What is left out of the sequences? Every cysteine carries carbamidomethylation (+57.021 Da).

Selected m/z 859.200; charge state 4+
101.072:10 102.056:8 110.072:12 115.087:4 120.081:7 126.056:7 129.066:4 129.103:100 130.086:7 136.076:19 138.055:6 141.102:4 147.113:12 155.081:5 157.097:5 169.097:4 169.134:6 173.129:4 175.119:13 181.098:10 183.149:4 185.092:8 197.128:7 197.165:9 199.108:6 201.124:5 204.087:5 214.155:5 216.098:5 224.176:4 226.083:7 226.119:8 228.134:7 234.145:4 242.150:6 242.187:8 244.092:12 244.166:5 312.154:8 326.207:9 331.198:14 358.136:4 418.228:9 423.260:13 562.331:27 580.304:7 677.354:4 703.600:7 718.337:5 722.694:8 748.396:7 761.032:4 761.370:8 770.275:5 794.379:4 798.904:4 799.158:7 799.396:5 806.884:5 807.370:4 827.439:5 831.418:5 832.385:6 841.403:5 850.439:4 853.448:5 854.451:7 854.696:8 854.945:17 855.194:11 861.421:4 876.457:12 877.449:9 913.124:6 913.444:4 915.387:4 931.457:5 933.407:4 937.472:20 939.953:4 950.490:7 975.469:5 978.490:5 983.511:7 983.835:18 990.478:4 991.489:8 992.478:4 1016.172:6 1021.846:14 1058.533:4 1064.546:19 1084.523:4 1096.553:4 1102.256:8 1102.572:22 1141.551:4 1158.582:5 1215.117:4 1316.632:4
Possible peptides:
  KLKDVLLQVDDERRN[+0.9840]AEQYKDQADKASTR (35%)
  KLKDVLLQVDDERRNAEQYKDQADKASTR with an M+1 precursor (25%)
  KLKDVLLQVDDERRNAEQ[+0.9840]YKDQADKASTR (20%)
Protein: Myosin-9 (MYH9, P35579)
Identified fragments for the first candidate: y5+ 562.331 | y28+++ 1102.572 | immonium Y 136.076 | y25+++ 983.835 | parent-NH3++++ 854.945 | y1+ 175.119 | y8+ 876.457 | parent-NH3++++ M+1 855.194 | immonium Q 101.072 | b2+ 242.187 | y9+ 991.489 | immonium E 102.056 | parent-H2O++++ 854.696 | y19+++ 761.370 | y7+ 748.396 | y27++++ M+1 799.158 | y23+++ 913.124 | b21+++ 853.448 | y19++ 1141.551 | y6+ 677.354 | b2-H2O+ 224.176 | y27++++ 798.904

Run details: Sample species: Homo sapiens. Recorded for this sample: material: peripheral blood mononuclear cells; treatment: inflammatory stimulation; extract: nuclear proteins; method: Q Exactive LC-MS/MS. The digesting enzyme was trypsin. Method used for fragmentation: HCD.